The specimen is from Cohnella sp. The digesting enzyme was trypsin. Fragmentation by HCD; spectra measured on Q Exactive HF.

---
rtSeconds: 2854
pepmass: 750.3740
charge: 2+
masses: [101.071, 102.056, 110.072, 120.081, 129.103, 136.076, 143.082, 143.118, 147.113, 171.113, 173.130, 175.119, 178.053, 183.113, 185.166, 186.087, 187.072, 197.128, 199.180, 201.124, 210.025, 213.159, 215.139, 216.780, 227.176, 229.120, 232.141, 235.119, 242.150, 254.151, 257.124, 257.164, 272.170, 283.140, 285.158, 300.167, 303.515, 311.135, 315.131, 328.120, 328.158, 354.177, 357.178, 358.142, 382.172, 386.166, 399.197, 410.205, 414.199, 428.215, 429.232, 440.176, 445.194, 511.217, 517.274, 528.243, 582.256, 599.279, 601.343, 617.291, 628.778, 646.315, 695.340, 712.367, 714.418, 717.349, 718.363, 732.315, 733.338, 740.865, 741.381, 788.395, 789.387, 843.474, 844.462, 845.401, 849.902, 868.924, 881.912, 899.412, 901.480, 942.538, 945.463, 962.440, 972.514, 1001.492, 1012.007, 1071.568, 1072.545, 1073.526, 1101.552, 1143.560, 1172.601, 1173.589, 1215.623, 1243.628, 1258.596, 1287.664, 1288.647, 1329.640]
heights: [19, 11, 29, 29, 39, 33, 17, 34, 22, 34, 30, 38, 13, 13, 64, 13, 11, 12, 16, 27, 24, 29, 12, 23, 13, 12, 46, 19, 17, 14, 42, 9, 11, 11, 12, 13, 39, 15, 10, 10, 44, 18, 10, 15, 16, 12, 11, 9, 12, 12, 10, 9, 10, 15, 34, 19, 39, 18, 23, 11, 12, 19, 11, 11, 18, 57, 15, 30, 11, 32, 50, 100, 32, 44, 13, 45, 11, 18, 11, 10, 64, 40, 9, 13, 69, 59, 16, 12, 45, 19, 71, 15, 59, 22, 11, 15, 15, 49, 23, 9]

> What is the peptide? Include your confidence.
GIADAAGVLDEESPR
Estimated confidence: firm

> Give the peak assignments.
102.056 → imm. E
143.118 → a2
171.113 → b2
175.119 → y1
242.150 → b3
272.170 → y2
357.178 → b4
410.205 → b5-H2O
414.199 → y7-H2O 2+
428.215 → b5
599.279 → y5-H2O
617.291 → y5
732.315 → y6
845.401 → y7
1001.492 → y9
1143.560 → y11
1258.596 → y12
1329.640 → y13